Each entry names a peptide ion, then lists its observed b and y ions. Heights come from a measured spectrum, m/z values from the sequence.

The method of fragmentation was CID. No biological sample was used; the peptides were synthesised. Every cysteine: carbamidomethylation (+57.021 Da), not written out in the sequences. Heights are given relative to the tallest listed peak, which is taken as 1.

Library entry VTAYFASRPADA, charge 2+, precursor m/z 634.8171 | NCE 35
205.082: 0.01 "y2"
373.172: 0.60 "y4"
435.224: 0.04 "b4"
448.735: 0.02 "b8++"
499.241: 0.03 "y9++"
529.273: 0.11 "y5"
532.780: 0.02 "b10++"
582.292: 0.07 "b5"
585.283: 0.02 "y11++"
590.293: 0.26 "b11++"
616.305: 0.21 "y6"
653.329: 0.03 "b6"
687.342: 0.17 "y7"
740.361: 0.04 "b7"
834.410: 0.14 "y8"
896.462: 1.00 "b8"
997.474: 0.09 "y9"
1064.552: 0.04 "b10"

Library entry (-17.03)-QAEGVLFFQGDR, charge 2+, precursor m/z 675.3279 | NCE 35
290.146: 0.03 "y2"
312.119: 0.02 "b3"
347.167: 0.20 "y3"
369.140: 0.19 "b4"
385.185: 0.01 "y6++"
441.727: 0.01 "y7++"
468.209: 0.68 "b5"
475.226: 0.26 "y4"
519.772: 0.04 "y9++"
581.293: 0.83 "b6"
584.293: 0.13 "y10++"
619.812: 0.01 "y11++"
622.294: 0.90 "y5"
728.361: 0.64 "b7"
769.363: 0.99 "y6"
875.430: 0.25 "b8"
882.447: 1.00 "y7"
981.515: 0.02 "y8"
1003.488: 0.06 "b9"
1038.537: 0.02 "y9"
1060.510: 0.05 "b10"
1175.537: 0.03 "b11"

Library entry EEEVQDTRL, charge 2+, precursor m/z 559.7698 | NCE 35
259.092: 0.04 "b2"
288.203: 0.15 "y2"
316.672: 0.02 "y5++"
366.206: 0.07 "y6++"
388.135: 0.05 "b3"
389.251: 0.28 "y3"
430.727: 0.06 "y7++"
487.203: 0.06 "b4"
494.223: 0.30 "b8++"
504.278: 0.76 "y4"
615.262: 0.13 "b5"
632.336: 1.00 "y5"
730.289: 0.06 "b6"
731.405: 0.19 "y6"
831.337: 0.02 "b7"
860.447: 0.12 "y7"

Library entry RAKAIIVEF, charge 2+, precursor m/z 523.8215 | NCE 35
166.086: 0.19 "y1"
228.146: 0.02 "b2"
295.129: 0.20 "y2"
327.227: 0.03 "b6++"
356.240: 0.07 "b3"
376.761: 0.18 "b7++"
394.197: 1.00 "y3"
410.252: 0.02 "y7++"
427.278: 0.89 "b4"
441.282: 0.78 "b8++"
507.281: 0.13 "y4"
540.362: 0.18 "b5"
620.365: 0.02 "y5"
653.446: 0.34 "b6"
752.514: 0.84 "b7"
881.557: 0.24 "b8"